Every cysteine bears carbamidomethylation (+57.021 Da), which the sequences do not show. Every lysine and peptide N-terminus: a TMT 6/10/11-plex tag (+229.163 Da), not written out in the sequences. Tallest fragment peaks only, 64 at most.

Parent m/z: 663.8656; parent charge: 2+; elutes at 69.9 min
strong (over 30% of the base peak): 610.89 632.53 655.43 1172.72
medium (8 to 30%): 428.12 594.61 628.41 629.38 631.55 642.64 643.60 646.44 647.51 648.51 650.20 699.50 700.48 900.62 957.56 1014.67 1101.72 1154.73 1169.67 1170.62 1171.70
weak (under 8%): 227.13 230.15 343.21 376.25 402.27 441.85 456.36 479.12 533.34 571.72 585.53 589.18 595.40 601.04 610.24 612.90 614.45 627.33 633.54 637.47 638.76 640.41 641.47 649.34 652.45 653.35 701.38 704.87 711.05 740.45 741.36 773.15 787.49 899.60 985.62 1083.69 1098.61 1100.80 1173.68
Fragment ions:
- y2, 227.13
- y5, 428.12
- y7, 628.41
- b1, 343.21
- b2, 456.36
- b4, 699.50
- b6, 899.60
- b9, 1100.80
- y7-H2O, 610.24
- b9-NH3, 1083.69
- b10-NH3, 1154.73
- a8, 985.62
Possible sequences: {"LLQDSLGGSAH": "confident, 98%"}
PTMs: only the fixed ones | Elemental formula: C54[13C]4H96N15[15N]O19 | Precursor error: +1.8 ppm | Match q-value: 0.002 | From protein: Kinesin-like protein KIF22 (KIF22, Q14807) | Residues: 328-338 | Species: Homo sapiens | Precursor neutral mass: 1325.717 Da | Stretches of unproven order: Q3-D4, S5-L6, G7-S9, A10-H11

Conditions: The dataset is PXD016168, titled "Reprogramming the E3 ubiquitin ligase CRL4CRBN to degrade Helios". Material from Homo sapiens was analysed. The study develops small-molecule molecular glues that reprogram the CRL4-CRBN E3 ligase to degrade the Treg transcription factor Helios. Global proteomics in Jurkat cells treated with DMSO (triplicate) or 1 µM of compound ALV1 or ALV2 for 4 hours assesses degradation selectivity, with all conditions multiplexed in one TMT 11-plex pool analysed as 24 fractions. Recorded for this sample: run type: fraction series; strain: Jurkat; material: cells; health: T-cell acute lymphoblastic leukemia cell line; time: 4 hours; tmt channels: vehicle (DMSO) x3, ALV1 1 µM, ALV2 1 µM; fraction: 22. Protease for the digest: trypsin. The peptide ions were fragmented by CID; the mass spectrometer was Orbitrap Fusion Lumos. Fragments were measured at unit resolution, so match them within 0.5 m/z.